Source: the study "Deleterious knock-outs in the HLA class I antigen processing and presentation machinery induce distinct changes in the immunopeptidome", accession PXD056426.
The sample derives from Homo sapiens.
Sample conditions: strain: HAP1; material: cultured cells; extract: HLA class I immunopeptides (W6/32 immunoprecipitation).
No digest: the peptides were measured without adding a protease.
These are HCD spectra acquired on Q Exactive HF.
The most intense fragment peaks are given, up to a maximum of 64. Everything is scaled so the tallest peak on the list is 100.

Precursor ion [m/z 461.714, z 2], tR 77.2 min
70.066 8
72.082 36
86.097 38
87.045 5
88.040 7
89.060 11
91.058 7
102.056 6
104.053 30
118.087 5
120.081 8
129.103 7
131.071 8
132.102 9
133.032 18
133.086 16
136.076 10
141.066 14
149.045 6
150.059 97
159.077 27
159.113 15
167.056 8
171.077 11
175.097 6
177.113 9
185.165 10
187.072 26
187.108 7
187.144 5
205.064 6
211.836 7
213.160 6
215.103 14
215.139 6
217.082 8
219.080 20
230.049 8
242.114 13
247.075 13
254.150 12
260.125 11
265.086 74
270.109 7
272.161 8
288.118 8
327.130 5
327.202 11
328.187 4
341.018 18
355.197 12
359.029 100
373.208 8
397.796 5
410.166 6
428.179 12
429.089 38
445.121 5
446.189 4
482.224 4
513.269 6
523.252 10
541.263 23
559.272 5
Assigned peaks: 150.059 (y1 +M); 265.086 (y2 +D); 187.072 (b2 +GE); 288.118 (b3 +T); 446.189 (b5 +GT); 559.272 (b6 +L); 247.075 (y2-H2O); 270.109 (b3-H2O); 327.130 (b4-H2O); 428.179 (b5-H2O); 541.263 (b6-H2O); 159.077 (a2); 260.125 (a3); 185.165 (int LV-CO); 187.108 (int VD-CO); 187.144 (int TL-CO); 213.160 (int LV); 215.103 (int VD); 215.139 (int TL); 254.150 (int GTL-H2O); 272.161 (int GTL); 328.187 (int LVD); 373.208 (int TGTL); 72.082 (V immonium); 86.097 (L/I immonium); 88.040 (D immonium); 102.056 (E immonium); 104.053 (M immonium)
Top hit: GETGTLVDM 99%
Modified residues: none | Matched intensity: 53% | Backbone bonds with an ion: 6 of 8 | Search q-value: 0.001 | Protein's organism: Homo sapiens | Order taken from the database: G1-E2, G4-T5